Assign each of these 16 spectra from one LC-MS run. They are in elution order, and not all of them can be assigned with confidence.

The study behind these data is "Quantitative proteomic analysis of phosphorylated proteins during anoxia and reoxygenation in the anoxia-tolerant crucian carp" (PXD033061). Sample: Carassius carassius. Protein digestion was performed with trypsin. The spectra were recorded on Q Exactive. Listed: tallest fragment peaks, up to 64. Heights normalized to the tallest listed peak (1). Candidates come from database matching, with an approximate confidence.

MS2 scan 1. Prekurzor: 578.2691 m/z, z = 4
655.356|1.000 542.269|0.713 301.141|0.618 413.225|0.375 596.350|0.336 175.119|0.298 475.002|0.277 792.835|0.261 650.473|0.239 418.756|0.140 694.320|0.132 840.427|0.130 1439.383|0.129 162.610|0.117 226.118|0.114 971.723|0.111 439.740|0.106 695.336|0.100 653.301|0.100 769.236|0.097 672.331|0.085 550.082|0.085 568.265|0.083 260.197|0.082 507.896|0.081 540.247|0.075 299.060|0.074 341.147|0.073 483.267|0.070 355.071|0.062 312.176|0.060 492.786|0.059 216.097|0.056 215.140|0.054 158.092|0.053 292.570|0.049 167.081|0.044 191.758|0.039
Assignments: 158.09 y1-NH3+, 175.12 y1+, 226.12 PQ internal, 312.18 y2+, 341.15 PQD internal, 413.23 y3+, 483.27 b4-H3PO4+, 542.27 y4+, 568.27 b9++, 596.35 b5-H3PO4+, 653.30 b11-H2O++, 655.36 y5+, 694.32 b5+, 792.84 b13++, 840.43 y7+
Call: RKS[Phospho]ELPQDTSTM[Oxidation]NALETHR
Estimated confidence: 98%
Precursor error: +0.1 ppm
From protein: Serine/threonine protein phosphatase 2A regulatory subunit (ppp2r5cb, A0A6P6P4E2)

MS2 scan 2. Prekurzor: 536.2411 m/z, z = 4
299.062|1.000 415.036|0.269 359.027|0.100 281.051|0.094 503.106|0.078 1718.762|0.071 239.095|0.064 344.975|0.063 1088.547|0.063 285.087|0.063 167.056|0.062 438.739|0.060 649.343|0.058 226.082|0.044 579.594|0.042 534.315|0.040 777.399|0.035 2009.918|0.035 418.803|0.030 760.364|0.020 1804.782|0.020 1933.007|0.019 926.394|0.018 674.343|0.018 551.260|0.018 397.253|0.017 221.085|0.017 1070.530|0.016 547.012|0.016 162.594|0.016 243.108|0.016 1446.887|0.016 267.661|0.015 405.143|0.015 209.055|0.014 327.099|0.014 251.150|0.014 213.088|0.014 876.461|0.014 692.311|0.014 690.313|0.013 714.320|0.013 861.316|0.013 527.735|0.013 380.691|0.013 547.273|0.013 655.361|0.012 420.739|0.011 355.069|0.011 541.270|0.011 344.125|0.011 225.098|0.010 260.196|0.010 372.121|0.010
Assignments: 225.10 b2-H2O+, 226.08 b2-NH3+, 243.11 b2+, 260.20 y2+, 267.66 y4++, 380.69 y6-NH3++, 397.25 y3+, 438.74 y7++, 534.32 y4+, 579.59 y15+++, 649.34 y5+, 760.36 y6-NH3+, 777.40 y6+, 876.46 y7+, 1070.53 y9-H2O+, 1088.55 y9+, 1718.76 y15-H2O+
Call: NQYGSSHS[Phospho]LPDVQDHHIK
Estimated confidence: 40%
Competing matches: NQYGSS[Phospho]HSLPDVQDHHIK (prob. 25%); NQYGS[Phospho]SHSLPDVQDHHIK (prob. 25%); NQY[Phospho]GSSHSLPDVQDHHIK (prob. 10%)

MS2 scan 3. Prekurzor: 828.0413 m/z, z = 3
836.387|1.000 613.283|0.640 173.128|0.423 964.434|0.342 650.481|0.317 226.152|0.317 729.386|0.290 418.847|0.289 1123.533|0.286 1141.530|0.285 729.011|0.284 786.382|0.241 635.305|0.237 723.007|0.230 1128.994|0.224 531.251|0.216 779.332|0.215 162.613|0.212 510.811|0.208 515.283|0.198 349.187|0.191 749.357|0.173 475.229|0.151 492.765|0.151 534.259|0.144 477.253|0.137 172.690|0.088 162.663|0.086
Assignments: 173.13 a2+, 226.15 PK internal, 349.19 y3+, 531.25 y10++, 534.26 y5+, 613.28 PKEEE internal, 635.31 y6+, 749.36 y7+, 786.38 y16-H3PO4++, 836.39 y8+, 964.43 y9+, 1123.53 b11-H2O+, 1141.53 b11+
Call: SIPKEEEPSGSLS[Phospho]PQSNTANSSR
Estimated confidence: 85%
Precursor error: +0.0 ppm
From protein: Eukaryotic translation initiation factor 4B (eif4bb, A0A6P6P322)

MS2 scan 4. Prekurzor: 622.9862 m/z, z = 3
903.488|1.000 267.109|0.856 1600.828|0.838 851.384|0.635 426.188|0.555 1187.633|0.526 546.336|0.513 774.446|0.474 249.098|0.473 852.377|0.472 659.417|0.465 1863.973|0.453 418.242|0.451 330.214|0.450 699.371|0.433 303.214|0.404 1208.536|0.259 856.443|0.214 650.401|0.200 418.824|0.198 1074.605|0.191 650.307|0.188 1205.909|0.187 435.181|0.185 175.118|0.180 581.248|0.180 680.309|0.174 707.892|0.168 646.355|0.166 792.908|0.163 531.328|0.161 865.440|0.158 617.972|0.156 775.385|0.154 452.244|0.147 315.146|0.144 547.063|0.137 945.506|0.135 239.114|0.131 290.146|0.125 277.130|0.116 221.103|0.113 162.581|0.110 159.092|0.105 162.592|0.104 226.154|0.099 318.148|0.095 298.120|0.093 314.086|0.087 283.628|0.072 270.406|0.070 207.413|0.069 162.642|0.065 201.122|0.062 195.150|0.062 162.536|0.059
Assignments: 159.09 immonium W, 239.11 a2+, 249.10 b2-H2O+, 267.11 b2+, 303.21 y2+, 315.15 WQ internal, 330.21 y5++, 418.24 y3+, 426.19 b7++, 435.18 b3-H2O+, 452.24 y7++, 546.34 y4+, 581.25 b4+, 659.42 y5+, 680.31 b5+, 699.37 y12-NH3++, 707.89 y12++, 774.45 y6+, 851.38 b7+, 856.44 y14-H2O++, 865.44 y14++, 903.49 y7+, 1187.63 y10+, 1208.54 b10+, 1600.83 y13+
Call: HEWQVNGLEDIKDRK
Estimated confidence: 99%
Precursor error: -0.9 ppm

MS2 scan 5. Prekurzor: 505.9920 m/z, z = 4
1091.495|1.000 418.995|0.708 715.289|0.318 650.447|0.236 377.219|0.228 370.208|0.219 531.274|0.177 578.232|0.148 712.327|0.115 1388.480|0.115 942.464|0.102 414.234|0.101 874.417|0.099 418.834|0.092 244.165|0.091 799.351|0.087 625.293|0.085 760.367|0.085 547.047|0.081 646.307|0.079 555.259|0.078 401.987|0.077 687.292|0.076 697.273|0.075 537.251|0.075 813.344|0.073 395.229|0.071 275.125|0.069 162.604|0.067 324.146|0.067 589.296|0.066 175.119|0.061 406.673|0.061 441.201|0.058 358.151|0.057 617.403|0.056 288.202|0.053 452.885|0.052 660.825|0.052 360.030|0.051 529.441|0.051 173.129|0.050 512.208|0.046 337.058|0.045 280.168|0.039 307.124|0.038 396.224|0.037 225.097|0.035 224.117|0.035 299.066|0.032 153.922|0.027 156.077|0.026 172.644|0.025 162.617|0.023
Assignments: 225.10 b2+, 244.17 y2+, 275.13 HH internal, 358.15 b6++, 395.23 PPLS internal, 406.67 b7++, 414.23 y4-H3PO4+, 512.21 y4+, 555.26 b10++, 578.23 b5+, 625.29 y5+, 646.31 b12-H2O++, 687.29 a6+, 697.27 b6-H2O+, 712.33 y6+, 715.29 b6+, 799.35 y7+, 1091.50 b10-H2O+
Call: HSESHHPPLSLSSLTS[Phospho]PK
Estimated confidence: 85%
Competing matches: HSESHHPPLSLSSLT[Phospho]SPK (prob. 10%)
Precursor error: -1.3 ppm

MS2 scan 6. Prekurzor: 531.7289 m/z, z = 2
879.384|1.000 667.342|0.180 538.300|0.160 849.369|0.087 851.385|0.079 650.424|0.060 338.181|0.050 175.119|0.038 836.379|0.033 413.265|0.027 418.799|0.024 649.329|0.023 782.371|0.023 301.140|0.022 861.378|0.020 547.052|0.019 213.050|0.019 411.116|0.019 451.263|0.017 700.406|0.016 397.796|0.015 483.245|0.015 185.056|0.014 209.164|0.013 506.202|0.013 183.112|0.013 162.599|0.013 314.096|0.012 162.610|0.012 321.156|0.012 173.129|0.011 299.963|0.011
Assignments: 175.12 y1+, 183.11 b2-H3PO4+, 321.16 y2-NH3+, 338.18 y2+, 538.30 y4+, 649.33 y5-H2O+, 667.34 y5+, 782.37 y6+, 851.39 y7-H3PO4+
Call: LS[Phospho]DELSYR
Estimated confidence: 98%
Precursor error: +0.2 ppm
From protein: Uncharacterized protein mymx isoform X1 (mymx, A0A6P6QJU1)

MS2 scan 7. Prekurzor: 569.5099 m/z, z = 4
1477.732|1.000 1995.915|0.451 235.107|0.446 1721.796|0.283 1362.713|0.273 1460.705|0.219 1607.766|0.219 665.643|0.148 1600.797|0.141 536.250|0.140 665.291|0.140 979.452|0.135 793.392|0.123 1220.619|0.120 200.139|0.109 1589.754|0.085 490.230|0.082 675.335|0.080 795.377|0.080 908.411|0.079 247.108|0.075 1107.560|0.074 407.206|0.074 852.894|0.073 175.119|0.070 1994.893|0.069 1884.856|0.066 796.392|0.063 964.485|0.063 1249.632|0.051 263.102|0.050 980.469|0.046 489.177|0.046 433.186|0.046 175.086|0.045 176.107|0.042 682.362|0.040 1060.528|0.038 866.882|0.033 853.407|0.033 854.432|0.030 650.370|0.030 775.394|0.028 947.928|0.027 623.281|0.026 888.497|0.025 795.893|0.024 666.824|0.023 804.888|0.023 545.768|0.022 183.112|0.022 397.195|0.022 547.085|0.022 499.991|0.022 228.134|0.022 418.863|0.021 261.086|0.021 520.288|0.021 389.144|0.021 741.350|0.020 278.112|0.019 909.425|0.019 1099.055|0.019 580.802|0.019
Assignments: 175.12 y1+, 200.14 KA internal, 235.11 a2+, 263.10 b2+, 278.11 YN internal, 397.20 y6++, 407.21 y3+, 490.23 y8++, 536.25 y4+, 545.77 y9-NH3++, 665.29 y5+, 666.82 y11-NH3++, 675.34 y11++, 793.39 y6+, 795.38 y13-H2O++, 852.89 y14-NH3++, 908.41 y7+, 979.45 y8+, 1107.56 y9+, 1220.62 y10+, 1460.71 y12-H2O+, 1589.75 y13-H2O+, 1607.77 y13+, 1721.80 y14+, 1884.86 y15+, 1994.89 y16-H2O+, 1995.92 y16-NH3+
Call: DFQYNEEELKADKEEMTR
Estimated confidence: 99%
Precursor error: -0.2 ppm
From protein: V-type proton ATPase subunit C (atp6v1c1a, A0A6P6R0A2)

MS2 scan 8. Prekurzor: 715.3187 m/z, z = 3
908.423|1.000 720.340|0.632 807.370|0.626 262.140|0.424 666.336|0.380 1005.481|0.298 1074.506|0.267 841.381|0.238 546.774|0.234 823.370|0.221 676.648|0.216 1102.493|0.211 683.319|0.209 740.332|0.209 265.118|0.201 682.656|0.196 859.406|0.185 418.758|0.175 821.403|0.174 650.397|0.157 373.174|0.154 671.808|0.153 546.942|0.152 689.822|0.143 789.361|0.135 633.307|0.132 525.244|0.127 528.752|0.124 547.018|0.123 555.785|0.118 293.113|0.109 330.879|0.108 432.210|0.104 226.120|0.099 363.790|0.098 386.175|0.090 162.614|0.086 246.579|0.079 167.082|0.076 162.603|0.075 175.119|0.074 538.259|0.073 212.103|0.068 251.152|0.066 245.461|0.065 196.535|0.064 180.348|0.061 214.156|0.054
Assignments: 251.15 LH internal, 262.14 y2+, 265.12 a2+, 293.11 b2+, 373.17 y3-H2O+, 525.24 b4-H2O+, 633.31 y5+, 682.66 precursor-H3PO4+++, 683.32 b6-H2O+, 720.34 y6+, 740.33 b7-H2O+, 789.36 y7-H2O+, 807.37 y7+, 841.38 b8-H2O+, 859.41 b8+, 908.42 y8+, 1005.48 y9+, 1074.51 y10-H3PO4+
Call: EYLHSAGTIS[Phospho]PTSSLEEDK
Estimated confidence: 95%
Precursor error: -0.7 ppm

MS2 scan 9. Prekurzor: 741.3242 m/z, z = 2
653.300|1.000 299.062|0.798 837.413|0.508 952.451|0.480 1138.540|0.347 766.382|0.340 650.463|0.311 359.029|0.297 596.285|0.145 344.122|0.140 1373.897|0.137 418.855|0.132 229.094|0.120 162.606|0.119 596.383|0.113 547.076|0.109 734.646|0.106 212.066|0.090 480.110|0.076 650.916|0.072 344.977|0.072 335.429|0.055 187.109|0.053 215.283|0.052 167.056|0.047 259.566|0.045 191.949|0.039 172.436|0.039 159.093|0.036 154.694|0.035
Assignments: 159.09 immonium W, 212.07 b2-NH3+, 229.09 b2+, 344.12 b3+, 596.29 y5+, 653.30 y6+, 766.38 y7+, 837.41 y8+, 952.45 y9+, 1138.54 y10+
Call: NNDWDALGSGYNR
Estimated confidence: 99%
Precursor error: +0.5 ppm
From protein: Methionine adenosyltransferase 2 subunit beta (mat2b, A0A6P6M0P4)

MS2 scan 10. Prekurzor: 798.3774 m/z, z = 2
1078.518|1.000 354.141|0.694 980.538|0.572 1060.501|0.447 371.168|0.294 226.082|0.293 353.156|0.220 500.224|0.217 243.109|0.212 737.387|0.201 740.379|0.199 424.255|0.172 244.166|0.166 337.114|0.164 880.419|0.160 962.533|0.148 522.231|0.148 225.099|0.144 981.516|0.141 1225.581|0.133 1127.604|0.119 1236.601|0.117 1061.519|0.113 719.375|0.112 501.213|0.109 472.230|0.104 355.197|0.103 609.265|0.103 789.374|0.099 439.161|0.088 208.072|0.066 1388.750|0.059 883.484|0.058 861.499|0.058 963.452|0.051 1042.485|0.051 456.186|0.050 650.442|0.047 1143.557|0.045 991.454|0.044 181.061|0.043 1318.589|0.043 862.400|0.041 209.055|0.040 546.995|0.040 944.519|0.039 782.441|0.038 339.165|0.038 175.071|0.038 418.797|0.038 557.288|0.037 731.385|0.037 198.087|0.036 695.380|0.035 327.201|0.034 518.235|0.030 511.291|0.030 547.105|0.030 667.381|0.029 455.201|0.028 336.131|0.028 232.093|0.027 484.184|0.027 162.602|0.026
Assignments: 225.10 b2-H2O+, 226.08 b2-NH3+, 243.11 b2+, 244.17 y2+, 327.20 y3-H3PO4+, 353.16 b3-H2O+, 354.14 b3-NH3+, 371.17 b3+, 424.26 y4-H3PO4+, 500.22 b4-H2O+, 501.21 b4-NH3+, 511.29 y5-H3PO4+, 518.24 b4+, 522.23 y4+, 609.27 y5+, 782.44 y8-H3PO4+, 789.37 precursor-H2O++, 862.40 y8-H2O+, 880.42 y8+, 883.48 y9-H3PO4+, 963.45 y9-H2O+, 980.54 y10-H3PO4+, 1060.50 y10-H2O+, 1078.52 y10+, 1127.60 y11-H3PO4+, 1225.58 y11+
Call: QNQFPTGTLSPT[Phospho]PK
Estimated confidence: 98%
Precursor error: +0.6 ppm
From protein: Gap junction protein (gja1b, A0A6P6RLY1)

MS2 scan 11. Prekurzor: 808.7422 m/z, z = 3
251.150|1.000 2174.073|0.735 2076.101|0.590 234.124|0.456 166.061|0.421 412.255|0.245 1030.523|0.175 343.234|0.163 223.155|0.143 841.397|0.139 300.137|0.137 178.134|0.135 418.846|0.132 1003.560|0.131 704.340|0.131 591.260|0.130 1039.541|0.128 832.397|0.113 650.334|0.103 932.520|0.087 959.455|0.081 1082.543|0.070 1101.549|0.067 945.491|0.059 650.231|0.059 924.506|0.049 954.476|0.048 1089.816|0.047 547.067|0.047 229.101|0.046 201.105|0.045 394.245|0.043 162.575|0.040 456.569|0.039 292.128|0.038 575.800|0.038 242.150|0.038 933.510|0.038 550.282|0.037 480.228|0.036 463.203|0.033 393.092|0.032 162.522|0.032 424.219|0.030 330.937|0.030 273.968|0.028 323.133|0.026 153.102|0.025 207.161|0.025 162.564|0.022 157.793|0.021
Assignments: 201.11 PM-CO internal, 223.16 a2+, 229.10 PM internal, 242.15 QL internal, 251.15 b2+, 292.13 YQ internal, 300.14 PMA internal, 343.23 y3+, 412.26 y4-H3PO4+, 463.20 PMAY internal, 480.23 y8++, 550.28 b5+, 591.26 PMAYQ internal, 704.34 PMAYQL internal, 841.40 b7+, 924.51 y17-H3PO4++, 932.52 y9-H3PO4+, 954.48 b8+, 959.46 y8+, 1003.56 y10-H3PO4+, 1082.54 b9+, 1101.55 y10+, 2076.10 y19-H3PO4+, 2174.07 y19+
Call: IHPMAYQLQLQAASSFKS[Phospho]PVK
Estimated confidence: 95%
Precursor error: -1.0 ppm
From protein: Casein kinase II subunit beta (LOC113119509, A0A6P6RH92)

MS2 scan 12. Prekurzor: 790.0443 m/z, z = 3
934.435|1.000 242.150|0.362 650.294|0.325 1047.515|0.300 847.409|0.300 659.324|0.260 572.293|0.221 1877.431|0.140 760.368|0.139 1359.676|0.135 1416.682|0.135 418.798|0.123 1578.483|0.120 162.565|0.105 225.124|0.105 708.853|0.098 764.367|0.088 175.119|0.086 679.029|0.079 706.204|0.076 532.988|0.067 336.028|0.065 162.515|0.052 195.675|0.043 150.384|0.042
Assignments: 175.12 y1+, 225.12 b2-NH3+, 242.15 b2+, 572.29 y4+, 659.32 y5+, 708.85 y13++, 760.37 y6+, 764.37 y14-H2O++, 847.41 y7+, 934.44 y8+, 1047.52 y9+, 1359.68 y12+, 1416.68 y13+
Call: LQLS[Phospho]TSLEGPSQISSTSPYHR
Estimated confidence: 40%
Competing matches: LQLSTS[Phospho]LEGPSQISSTSPYHR (prob. 35%); LQLST[Phospho]SLEGPSQISSTSPYHR (prob. 20%)
From protein: Calcium/calmodulin-dependent protein kinase type 1-like (LOC113096995, A0A6P6PAQ0)

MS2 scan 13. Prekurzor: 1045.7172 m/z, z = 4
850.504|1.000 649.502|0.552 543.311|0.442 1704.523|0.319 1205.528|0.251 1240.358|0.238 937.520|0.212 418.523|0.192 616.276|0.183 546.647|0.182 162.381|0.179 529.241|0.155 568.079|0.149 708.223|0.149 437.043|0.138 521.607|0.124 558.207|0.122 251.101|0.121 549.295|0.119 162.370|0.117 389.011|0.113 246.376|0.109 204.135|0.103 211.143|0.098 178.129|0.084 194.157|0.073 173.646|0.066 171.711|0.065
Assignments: no assignments
Call: no confident match

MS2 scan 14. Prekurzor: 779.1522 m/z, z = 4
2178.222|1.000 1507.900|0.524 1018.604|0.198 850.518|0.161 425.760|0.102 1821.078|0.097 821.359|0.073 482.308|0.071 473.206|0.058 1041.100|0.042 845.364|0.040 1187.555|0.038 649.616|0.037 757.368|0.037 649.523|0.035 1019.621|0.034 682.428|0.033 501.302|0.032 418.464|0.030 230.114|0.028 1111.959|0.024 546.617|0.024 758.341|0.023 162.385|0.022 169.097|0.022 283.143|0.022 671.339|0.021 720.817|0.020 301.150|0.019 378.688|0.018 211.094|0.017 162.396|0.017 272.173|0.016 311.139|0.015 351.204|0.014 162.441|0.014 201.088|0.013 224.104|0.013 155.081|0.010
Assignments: 155.08 GP internal, 473.21 PPYD internal, 501.30 y5+, 671.34 PPYDVV internal, 1041.10 y19++, 1507.90 y14+, 1821.08 y17+, 2178.22 y20+
Call: QKS[Phospho]M[Oxidation]EHVPPYDVVPSMRPIILVGPSLK
Estimated confidence: 50%
Competing matches: QKSM[Oxidation]EHVPPY[Phospho]DVVPSMRPIILVGPSLK (prob. 5%)

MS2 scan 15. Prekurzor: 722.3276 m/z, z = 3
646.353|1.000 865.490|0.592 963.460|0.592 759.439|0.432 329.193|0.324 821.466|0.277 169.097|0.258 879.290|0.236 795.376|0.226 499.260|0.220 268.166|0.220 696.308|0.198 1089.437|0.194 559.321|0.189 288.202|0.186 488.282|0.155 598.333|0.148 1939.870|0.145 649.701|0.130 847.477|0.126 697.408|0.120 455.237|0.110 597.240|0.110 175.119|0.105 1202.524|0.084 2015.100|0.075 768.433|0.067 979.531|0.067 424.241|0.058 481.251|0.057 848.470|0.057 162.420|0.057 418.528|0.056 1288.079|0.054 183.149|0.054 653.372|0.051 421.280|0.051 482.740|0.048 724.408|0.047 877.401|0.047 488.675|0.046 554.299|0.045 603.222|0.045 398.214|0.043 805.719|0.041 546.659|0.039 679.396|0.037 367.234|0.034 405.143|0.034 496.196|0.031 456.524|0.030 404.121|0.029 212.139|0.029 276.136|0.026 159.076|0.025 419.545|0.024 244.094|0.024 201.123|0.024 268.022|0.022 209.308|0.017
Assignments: 169.10 PA internal, 175.12 y1+, 201.12 VT internal, 244.09 b2+, 268.17 PAV internal, 329.19 y3+, 367.23 PAVV internal, 398.21 y4-H3PO4+, 404.12 b3+, 405.14 QM[Oxidation]E internal, 421.28 PLLP internal, 496.20 y4+, 499.26 y5-H3PO4+, 597.24 y5+, 598.33 y6-H3PO4+, 603.22 b5+, 696.31 y6+, 697.41 y7-H3PO4+, 768.43 y8-H3PO4+, 795.38 y7+, 865.49 y9-H3PO4+, 879.29 b7+, 963.46 y9+, 1089.44 b9+, 1202.52 b10+
Call: DQC[Carbamidomethyl]AQM[Oxidation]EPLLPAVVTS[Phospho]PGR
Estimated confidence: 99%
Precursor error: -3.9 ppm
From protein: Anion exchange protein (LOC113052925, A0A6P6KLQ0)

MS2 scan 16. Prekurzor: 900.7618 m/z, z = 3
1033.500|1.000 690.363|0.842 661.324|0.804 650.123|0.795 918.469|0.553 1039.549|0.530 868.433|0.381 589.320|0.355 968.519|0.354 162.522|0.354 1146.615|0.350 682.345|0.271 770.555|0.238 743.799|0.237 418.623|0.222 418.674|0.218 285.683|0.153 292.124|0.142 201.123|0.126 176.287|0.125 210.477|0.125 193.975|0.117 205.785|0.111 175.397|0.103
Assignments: 589.32 y5+, 661.32 b7+, 690.36 y6+, 918.47 y8+, 968.52 b10+, 1033.50 y9+, 1039.55 b11+
Call: VGSSSSRPPLASNFS[Phospho]LDDITAELEK
Estimated confidence: 70%
Competing matches: VGSSSSRPPLAS[Phospho]NFSLDDITAELEK (prob. 20%)
From protein: Ras-associated and pleckstrin homology domains-containing protein 1-like isoform X1 (LOC113053612, A0A6P6KQG0)